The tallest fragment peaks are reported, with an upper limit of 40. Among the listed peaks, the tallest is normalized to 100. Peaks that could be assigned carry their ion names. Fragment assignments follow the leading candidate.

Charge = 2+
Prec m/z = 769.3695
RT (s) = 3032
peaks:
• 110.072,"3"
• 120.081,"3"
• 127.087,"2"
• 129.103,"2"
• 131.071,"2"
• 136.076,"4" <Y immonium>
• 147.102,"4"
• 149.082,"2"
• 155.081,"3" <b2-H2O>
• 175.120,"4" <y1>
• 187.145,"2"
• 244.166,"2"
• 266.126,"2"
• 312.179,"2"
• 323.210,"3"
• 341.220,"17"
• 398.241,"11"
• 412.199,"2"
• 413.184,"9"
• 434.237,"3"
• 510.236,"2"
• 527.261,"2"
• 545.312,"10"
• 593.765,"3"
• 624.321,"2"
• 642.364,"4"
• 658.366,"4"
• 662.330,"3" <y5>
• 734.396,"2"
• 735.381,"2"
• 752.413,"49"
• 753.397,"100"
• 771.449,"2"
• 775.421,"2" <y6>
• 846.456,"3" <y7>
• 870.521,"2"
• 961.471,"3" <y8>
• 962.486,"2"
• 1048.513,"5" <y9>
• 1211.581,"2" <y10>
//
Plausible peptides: {"ATGPYSDAILQMDR": 0.90}
Formula: C65H104N18O23S; Calculated monoisotopic mass: 1536.7242 Da; Bonds covered: 7 of 13; Protein: Glycerol-3-phosphate dehydrogenase, mitochondrial (GUT2, P32191); Protein's organism: Saccharomyces cerevisiae; Measured neutral mass: 1536.724 Da; Order taken from the database: A1-P4, L10-D13

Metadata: The sample was prepared from Saccharomyces cerevisiae. Percoll-gradient purified mitochondria from YPGlyA-grown cells, guanidine lysis, acetone precipitation, tryptic digestion; Evosep One with Orbitrap Exploris 480, DDA positive mode; searches include phosphoadenosine (HKSTY) and phosphorylation variable modifications. The sample: material: mitochondria; genotype: fmp40 deletion; method: Orbitrap Exploris 480, DDA positive mode. Digestion of the proteins employed trypsin. The technique used to fragment the peptides was HCD.